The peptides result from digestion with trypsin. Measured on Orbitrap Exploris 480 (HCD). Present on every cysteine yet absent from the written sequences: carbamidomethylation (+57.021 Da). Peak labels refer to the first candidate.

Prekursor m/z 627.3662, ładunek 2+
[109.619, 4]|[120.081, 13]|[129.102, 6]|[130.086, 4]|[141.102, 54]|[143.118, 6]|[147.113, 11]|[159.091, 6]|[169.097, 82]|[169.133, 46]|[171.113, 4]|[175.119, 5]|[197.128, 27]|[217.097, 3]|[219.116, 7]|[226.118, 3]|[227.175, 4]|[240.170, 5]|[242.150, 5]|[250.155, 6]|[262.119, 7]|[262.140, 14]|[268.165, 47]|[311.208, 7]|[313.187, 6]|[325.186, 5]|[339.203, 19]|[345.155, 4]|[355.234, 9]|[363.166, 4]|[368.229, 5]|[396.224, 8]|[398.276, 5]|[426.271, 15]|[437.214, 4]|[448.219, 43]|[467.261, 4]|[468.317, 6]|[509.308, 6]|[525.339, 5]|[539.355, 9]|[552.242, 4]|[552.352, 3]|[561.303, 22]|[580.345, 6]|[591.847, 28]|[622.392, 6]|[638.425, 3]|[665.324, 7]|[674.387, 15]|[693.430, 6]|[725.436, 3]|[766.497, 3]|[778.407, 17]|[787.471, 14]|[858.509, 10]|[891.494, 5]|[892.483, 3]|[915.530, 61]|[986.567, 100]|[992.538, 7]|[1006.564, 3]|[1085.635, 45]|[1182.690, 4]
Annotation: 129.102: y1-18, 130.086: y1-17, 141.102: a2, 143.118: VA-28 internal, 147.113: y1, 159.091: imm. W, 169.097: b2, 169.133: PV-28 internal, 171.113: VA internal, 197.128: PV internal, 227.175: LL internal, 240.170: a3, 242.150: GAL internal, 250.155: b3-18, 262.140: y2, 268.165: b3, 311.208: a4, 313.187: AGAL internal, 325.186: PVAG internal, 339.203: b4, 355.234: GALL internal, 368.229: a5, 396.224: b5, 448.219: y3, 467.261: b6, 509.308: PVAGAL internal, 552.352: a7, 561.303: y4, 580.345: b7, 591.847: y11^2, 674.387: y5, 693.430: b8, 787.471: y6, 858.509: y7, 915.530: y8, 986.567: y9, 1085.635: y10, 1182.690: y11
Best candidate: APVAGALLIWDK (prob. 99%)
Modifications: none | Theoretical neutral mass: 1252.7180 Da | Bonds covered: 11 of 11 | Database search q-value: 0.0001 | Neutral mass: 1252.718 Da